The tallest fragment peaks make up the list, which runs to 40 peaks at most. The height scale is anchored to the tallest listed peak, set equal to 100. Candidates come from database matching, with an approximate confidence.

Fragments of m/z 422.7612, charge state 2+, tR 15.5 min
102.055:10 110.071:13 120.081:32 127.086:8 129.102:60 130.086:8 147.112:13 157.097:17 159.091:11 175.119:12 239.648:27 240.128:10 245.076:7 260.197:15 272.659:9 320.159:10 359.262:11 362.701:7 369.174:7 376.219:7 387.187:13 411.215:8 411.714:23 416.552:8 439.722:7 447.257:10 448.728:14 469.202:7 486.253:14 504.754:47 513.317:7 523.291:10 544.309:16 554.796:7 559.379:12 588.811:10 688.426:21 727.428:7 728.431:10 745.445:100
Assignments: {"immonium E": 102.055, "a2": 129.102, "y1-NH3": 130.086, "y1": 147.112, "b2": 157.097, "y2": 260.197, "y3": 359.262, "b4-H2O": 369.174, "b4": 387.187, "b5": 486.253, "y5": 559.379, "y6": 688.426, "y7-H2O": 727.428, "y7": 745.445}
Possible sequences: {"VGETVVIK": 0.99}
Explained intensity: 48%
Bonds covered: 7 of 7
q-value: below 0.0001
Protein match: HlyD family efflux transporter periplasmic adaptor subunit (Amuc_0694, B2UPZ6)
Residues whose order the peaks leave open: none

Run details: organism=Akkermansia muciniphila ATCC BAA-835. Sample details: strain: MucT (ATCC BAA-835); material: cells; medium: basal medium; treatment: vehicle control; time: 12 h. Cleavage enzyme: trypsin. Mass spectrometer: Orbitrap Exploris 480. Fragmentation method: HCD.